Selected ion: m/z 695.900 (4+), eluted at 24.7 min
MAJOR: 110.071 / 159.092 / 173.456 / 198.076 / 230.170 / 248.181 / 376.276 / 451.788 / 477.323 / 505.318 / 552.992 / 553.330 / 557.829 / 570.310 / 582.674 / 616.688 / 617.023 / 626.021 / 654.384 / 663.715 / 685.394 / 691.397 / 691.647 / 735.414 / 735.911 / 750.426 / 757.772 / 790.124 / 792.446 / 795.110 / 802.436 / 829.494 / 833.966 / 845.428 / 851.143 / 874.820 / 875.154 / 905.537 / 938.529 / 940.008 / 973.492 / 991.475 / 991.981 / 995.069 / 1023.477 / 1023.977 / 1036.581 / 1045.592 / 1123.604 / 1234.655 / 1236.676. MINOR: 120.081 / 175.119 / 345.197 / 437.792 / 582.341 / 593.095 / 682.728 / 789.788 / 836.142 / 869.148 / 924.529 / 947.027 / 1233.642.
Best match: (tmt)-SEK(tmt)VPDK(tmt)ADSMLTWEK(tmt) (near certain, 99%)
Modifications: a TMT 6/10/11-plex tag on the N-terminus, a TMT 6/10/11-plex tag on K3, a TMT 6/10/11-plex tag on K7 and a TMT 6/10/11-plex tag on K16; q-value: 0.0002; From protein: Tektin-like protein 1 (TEKTL1, Q8IYK2); Residues: 188-203; Protein's organism: Homo sapiens; Measured neutral mass: 2779.571 Da
Annotation:
mz,ion
159.092,immonium W
230.170,tag ion
376.276,y1
451.788,b4(2+)
505.318,y2
553.330,b9(3+)
557.829,b6(2+)
582.341,b10(3+)
582.674,b10(3+) iso1
626.021,b11(3+)
663.715,b12(3+)
691.397,y3
691.647,p-17(4+)
792.446,y4
802.436,b15(3+)
829.494,b9(2+)
833.966,y10(2+)
905.537,y5
938.529,b11(2+)
940.008,y12(2+)
995.069,b12(2+)
1045.592,b13(2+)
1123.604,y7

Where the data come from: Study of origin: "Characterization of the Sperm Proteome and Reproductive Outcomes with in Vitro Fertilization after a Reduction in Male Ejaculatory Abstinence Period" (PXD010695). Sample: Homo sapiens. Experimental condition: material: sperm from semen; clinical group: normal. Peptides were produced with trypsin as the protease. The instrument was Orbitrap Fusion, and the fragmentation method was HCD.